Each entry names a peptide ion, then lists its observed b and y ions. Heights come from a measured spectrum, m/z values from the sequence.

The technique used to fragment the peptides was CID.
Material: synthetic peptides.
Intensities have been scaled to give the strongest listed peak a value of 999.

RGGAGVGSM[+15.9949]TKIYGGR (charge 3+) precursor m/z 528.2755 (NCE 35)
175.119 18 (y(1))
200.109 1 (b(5)++)
214.130 4 (b(2))
232.140 9 (y(2))
249.643 27 (b(6)++)
271.151 3 (b(3))
278.154 12 (b(7)++)
283.158 22 (y(5)++)
289.162 139 (y(3))
321.670 10 (b(8)++)
342.188 24 (b(4))
347.206 65 (y(6)++)
395.187 3 (b(9)++)
397.730 82 (y(7)++)
399.210 85 (b(5))
445.711 23 (b(10)++)
452.225 743 (y(4))
471.247 96 (y(8)++)
498.278 257 (b(6))
509.759 17 (b(11)++)
514.763 47 (y(9)++)
543.274 61 (y(10)++)
555.300 177 (b(7))
565.309 999 (y(5))
566.301 561 (b(12)++)
592.808 7 (y(11)++)
621.319 15 (y(12)++)
642.332 167 (b(8))
647.832 67 (b(13)++)
656.838 2 (y(13)++)
676.343 14 (b(14)++)
685.348 14 (y(14)++)
693.404 216 (y(6))
704.854 23 (b(15)++)
713.859 125 (y(15)++)
789.367 167 (b(9))
794.452 189 (y(7))
890.415 167 (b(10))
941.487 12 (y(8))
1018.510 31 (b(11))
1028.519 3 (y(9))
1085.541 9 (y(10))

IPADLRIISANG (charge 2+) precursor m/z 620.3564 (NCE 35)
190.082 61 (y(2))
211.144 24 (b(2))
261.119 27 (y(3))
282.181 15 (b(3))
348.151 177 (y(4))
365.714 5 (y(7)++)
390.242 40 (b(7)++)
397.208 88 (b(4))
422.256 1 (y(8)++)
446.784 48 (b(8)++)
461.235 50 (y(5))
490.300 44 (b(9)++)
510.292 24 (b(5))
515.288 21 (y(10)++)
563.814 999 (y(11)++)
574.320 73 (y(6))
582.840 627 (b(11)++)
666.393 77 (b(6))
730.421 67 (y(7))
779.477 161 (b(7))
843.505 101 (y(8))
892.561 493 (b(8))
958.532 50 (y(9))
979.594 70 (b(9))
1029.569 141 (y(10))
1050.631 209 (b(10))
1126.621 73 (y(11))

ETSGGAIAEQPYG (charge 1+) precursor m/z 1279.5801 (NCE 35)
375.151 1 (b(4))
432.173 3 (b(5))
464.214 69 (y(4))
503.210 15 (b(6))
593.257 15 (y(5))
616.294 63 (b(7))
664.294 89 (y(6))
687.331 83 (b(8))
777.378 68 (y(7))
816.373 145 (b(9))
848.415 11 (y(8))
905.436 16 (y(9))
944.432 999 (b(10))
962.458 45 (y(10))
1041.485 44 (b(11))
1049.490 71 (y(11))
1150.537 4 (y(12))
1204.548 221 (b(12))

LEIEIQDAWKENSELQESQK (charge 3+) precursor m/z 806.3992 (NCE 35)
243.134 102 (b(2))
246.127 1 (y(4)++)
275.171 6 (y(2))
310.156 6 (y(5)++)
356.218 48 (b(3))
362.203 53 (y(3))
366.698 7 (y(6)++)
431.219 3 (y(7)++)
485.261 97 (b(4))
491.246 99 (y(4))
596.278 16 (y(10)++)
598.345 79 (b(5))
619.305 127 (y(5))
660.326 164 (y(11)++)
678.346 90 (b(11)++)
726.403 82 (b(6))
732.389 206 (y(6))
735.367 99 (b(12)++)
753.365 120 (y(12)++)
778.883 77 (b(13)++)
788.884 128 (y(13)++)
841.430 31 (b(7))
843.404 115 (b(14)++)
846.397 164 (y(14)++)
861.431 115 (y(7))
899.947 114 (b(15)++)
910.427 307 (y(15)++)
912.467 50 (b(8))
948.463 99 (y(8))
1028.497 117 (b(17)++)
1031.490 352 (y(17)++)
1062.506 70 (y(9))
1072.013 33 (b(18)++)
1088.032 999 (y(18)++)
1098.547 84 (b(9))
1191.549 30 (y(10))
1226.642 16 (b(10))
1355.684 23 (b(11))
1469.727 5 (b(12))
1556.759 2 (b(13))
1576.760 1 (y(13))
1685.802 1 (b(14))
1798.886 2 (b(15))

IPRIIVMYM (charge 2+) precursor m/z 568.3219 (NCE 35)
211.144 4 (b(2))
240.668 1 (b(4)++)
297.210 4 (b(5)++)
313.122 651 (y(2))
346.745 8 (b(6)++)
367.245 28 (b(3))
412.265 41 (b(7)++)
444.162 287 (y(3))
463.254 6 (y(7)++)
480.329 412 (b(4))
493.796 720 (b(8)++)
511.780 71 (y(8)++)
543.231 114 (y(4))
593.413 200 (b(5))
656.315 8 (y(5))
692.482 470 (b(6))
769.399 17 (y(6))
823.522 999 (b(7))
925.500 13 (y(7))
986.586 423 (b(8))
1022.553 20 (y(8))

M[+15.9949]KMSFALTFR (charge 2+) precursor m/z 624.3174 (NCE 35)
175.119 2 (y(1))
276.138 249 (b(2))
304.182 5 (y(5)++)
321.143 4 (b(5)++)
322.187 60 (y(2))
356.661 3 (b(6)++)
377.716 4 (y(6)++)
407.178 307 (b(3))
413.204 8 (b(7)++)
421.232 4 (y(7)++)
423.235 167 (y(3))
463.727 6 (b(8)++)
494.210 77 (b(4))
536.319 163 (y(4))
537.262 49 (b(9)++)
550.800 61 (y(9)++)
607.356 450 (y(5))
641.279 57 (b(5))
712.316 64 (b(6))
754.425 260 (y(6))
825.400 105 (b(7))
841.457 999 (y(7))
926.447 45 (b(8))
972.497 944 (y(8))
1073.516 44 (b(9))
1100.592 51 (y(9))